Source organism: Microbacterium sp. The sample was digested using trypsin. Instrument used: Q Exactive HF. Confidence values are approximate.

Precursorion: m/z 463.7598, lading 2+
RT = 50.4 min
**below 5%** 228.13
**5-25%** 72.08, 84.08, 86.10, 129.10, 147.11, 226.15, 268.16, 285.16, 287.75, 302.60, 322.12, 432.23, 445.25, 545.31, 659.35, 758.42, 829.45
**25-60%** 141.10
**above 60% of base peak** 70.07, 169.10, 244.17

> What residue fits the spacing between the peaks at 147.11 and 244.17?
The distance between the peaks is 97.06, which fits the residue mass of proline (P), 97.05.

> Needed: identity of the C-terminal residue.
Residue: lysine (K).

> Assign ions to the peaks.
y1 +K = 147.11 | y2 +P = 244.17 | y4 +GM = 432.23 | y5 +L = 545.31 | y6 +N = 659.35 | y7 +V = 758.42 | y8 +A = 829.45 | b2 +PA = 169.10 | b3 +V = 268.16 | y1-H2O = 129.10 | y2-H2O = 226.15 | a2 = 141.10 | internal NL = 228.13 | internal AVN = 285.16 | immonium P = 70.07 | immonium V = 72.08 | immonium K-NH3 = 84.08 | immonium L/I = 86.10

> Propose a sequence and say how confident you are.
PAVNLGMPK (0.99)

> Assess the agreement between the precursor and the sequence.
Theoretical m/z 463.7600; mass error -0.5 ppm.

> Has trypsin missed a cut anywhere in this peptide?
No, none.

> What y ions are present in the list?
y1, y2, y4, y5, y6, y7 and y8.

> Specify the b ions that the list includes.
b2 and b3.